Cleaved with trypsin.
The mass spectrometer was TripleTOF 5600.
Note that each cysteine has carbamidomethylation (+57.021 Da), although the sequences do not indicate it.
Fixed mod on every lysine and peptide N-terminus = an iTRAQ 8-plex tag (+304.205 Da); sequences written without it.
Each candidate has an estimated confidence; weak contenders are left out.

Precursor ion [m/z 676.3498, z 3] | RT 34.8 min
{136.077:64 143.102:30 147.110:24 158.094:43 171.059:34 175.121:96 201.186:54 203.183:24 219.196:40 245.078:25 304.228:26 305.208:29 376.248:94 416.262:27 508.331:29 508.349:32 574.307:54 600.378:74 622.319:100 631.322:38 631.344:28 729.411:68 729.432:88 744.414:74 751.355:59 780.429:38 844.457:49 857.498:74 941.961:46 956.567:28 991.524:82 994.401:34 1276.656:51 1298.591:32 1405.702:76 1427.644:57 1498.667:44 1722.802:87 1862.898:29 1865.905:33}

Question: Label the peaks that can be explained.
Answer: 158.094 is y1-NH3+ | 175.121 is y1+ | 245.078 is internal-DE | 376.248 is b1+ | 416.262 is y3+ | 574.307 is y9++ | 600.378 is y5+ | 622.319 is b3+ | 729.432 is y6+ | 751.355 is b4+ | 844.457 is y7+ | 991.524 is y8+ | 1276.656 is y10+ | 1298.591 is b8+ | 1405.702 is y11+ | 1427.644 is b9+ | 1498.667 is b10+ | 1722.802 is b12-NH3+

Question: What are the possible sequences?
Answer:
1. AMDEERFDEAIQLR - fairly high